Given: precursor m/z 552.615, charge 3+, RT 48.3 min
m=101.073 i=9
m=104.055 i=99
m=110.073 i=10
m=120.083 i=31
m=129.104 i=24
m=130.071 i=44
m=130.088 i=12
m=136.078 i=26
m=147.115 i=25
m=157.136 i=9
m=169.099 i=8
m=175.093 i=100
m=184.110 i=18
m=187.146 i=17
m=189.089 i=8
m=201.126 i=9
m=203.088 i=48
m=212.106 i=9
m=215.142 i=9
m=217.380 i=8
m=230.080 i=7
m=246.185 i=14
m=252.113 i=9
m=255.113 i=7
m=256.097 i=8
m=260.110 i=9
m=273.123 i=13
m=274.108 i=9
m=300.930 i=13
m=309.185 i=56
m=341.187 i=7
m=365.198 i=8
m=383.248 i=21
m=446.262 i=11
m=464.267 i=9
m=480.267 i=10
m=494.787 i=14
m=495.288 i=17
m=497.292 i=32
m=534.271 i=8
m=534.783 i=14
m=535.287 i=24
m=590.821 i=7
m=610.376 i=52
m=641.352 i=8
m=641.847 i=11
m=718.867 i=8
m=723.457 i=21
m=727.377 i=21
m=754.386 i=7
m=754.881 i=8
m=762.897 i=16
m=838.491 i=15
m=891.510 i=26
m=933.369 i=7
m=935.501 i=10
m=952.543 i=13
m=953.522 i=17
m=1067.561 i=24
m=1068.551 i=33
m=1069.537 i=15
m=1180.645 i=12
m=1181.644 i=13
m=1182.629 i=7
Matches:
1. MAGN[Deamidated]TLDNDILNHVK, likely, 65%
2. MAGNTLDN[Deamidated]DILNHVK, unlikely, 35%
Localization is not certain.
Peak assignments (first sequence): y1 at 147.115 | y2 at 246.185 | y3 at 383.248 | y4 at 497.292 | y5 at 610.376 | y6 at 723.457 | y7 at 838.491 | y8 at 952.543 | y9 at 1067.561 | y10 at 1180.645 | y10++ at 590.821 | y11++ at 641.352 | y13++ at 727.377 | y14++ at 762.897 | b2 at 203.088 | b3 at 260.110 | b9 at 933.369 | y1-H2O at 129.104 | y1-NH3 at 130.088 | y4-NH3 at 480.267 | y8-NH3 at 935.501 | y13-NH3++ at 718.867 | y14-NH3++ at 754.386 | a2 at 175.093 | int TL-CO at 187.146 | int TL at 215.142 | int DN at 230.080 | int NH at 252.113 | int GN[Deamidated]T-H2O at 256.097 | int GN[Deamidated]T at 274.108 | int LNH at 365.198 | int LNHV at 464.267 | immonium M at 104.055 | immonium H at 110.073 | y14-NH3++ iso1 at 754.881 | y10 iso1 at 1181.644

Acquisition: Conditions of this sample: material: bacterial cells; medium: meat simulation medium; time: exponential growth phase. Proteins were subjected to digestion with trypsin. The peptide ions were fragmented by HCD; the mass spectrometer was Q Exactive HF-X.